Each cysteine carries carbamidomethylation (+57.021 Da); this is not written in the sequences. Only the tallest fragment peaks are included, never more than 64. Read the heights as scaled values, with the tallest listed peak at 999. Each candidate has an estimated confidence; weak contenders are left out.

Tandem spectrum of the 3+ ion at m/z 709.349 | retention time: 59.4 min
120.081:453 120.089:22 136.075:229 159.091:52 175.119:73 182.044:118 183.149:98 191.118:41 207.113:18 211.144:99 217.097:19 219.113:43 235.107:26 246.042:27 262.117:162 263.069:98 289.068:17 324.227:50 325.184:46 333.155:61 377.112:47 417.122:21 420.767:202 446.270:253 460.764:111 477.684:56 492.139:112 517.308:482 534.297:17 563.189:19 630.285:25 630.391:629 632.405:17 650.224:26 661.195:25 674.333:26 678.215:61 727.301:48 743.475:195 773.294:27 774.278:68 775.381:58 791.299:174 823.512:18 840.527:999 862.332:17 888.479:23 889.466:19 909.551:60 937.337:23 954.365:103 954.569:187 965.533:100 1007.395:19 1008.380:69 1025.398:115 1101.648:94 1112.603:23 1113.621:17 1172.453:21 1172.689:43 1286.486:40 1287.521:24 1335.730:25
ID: DM(ox)NDWLYAFNPLLAGTIR
Confidence: very high
Chemical formula: C97H144N24O28S; Calculated monoisotopic mass: 2125.0303 Da; Organism: Homo sapiens; Observed mass: 2125.025 Da; Order not fixed by the main ion series: D1-M2, G15-I17
Peak identities:
- 120.081: F immonium
- 136.075: Y immonium
- 159.091: W immonium
- 175.119: y1
- 183.149: int PL-CO
- 191.118: int AF-CO
- 207.113: int YA-CO
- 211.144: int PL
- 219.113: int AF
- 235.107: int YA
- 262.117: int FN
- 263.069: b2
- 324.227: int PLL
- 325.184: int NPL
- 333.155: int AFN
- 377.112: b3
- 420.767: y8 2+
- 446.270: y4
- 492.139: b4
- 517.308: y5
- 563.189: int M(ox)NDW
- 630.391: y6
- 650.224: a5
- 661.195: b5-NH3
- 678.215: b5
- 727.301: b6-CH4SO
- 743.475: y7
- 773.294: b6-H2O
- 774.278: b6-NH3
- 791.299: b6
- 840.527: y8
- 937.337: b7-NH3
- 954.365: b7
- 954.569: y9
- 1007.395: b8-H2O
- 1008.380: b8-NH3
- 1025.398: b8
- 1335.730: y12

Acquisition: The sample analysed here came from Homo sapiens. Protease: trypsin. Fragmented using HCD.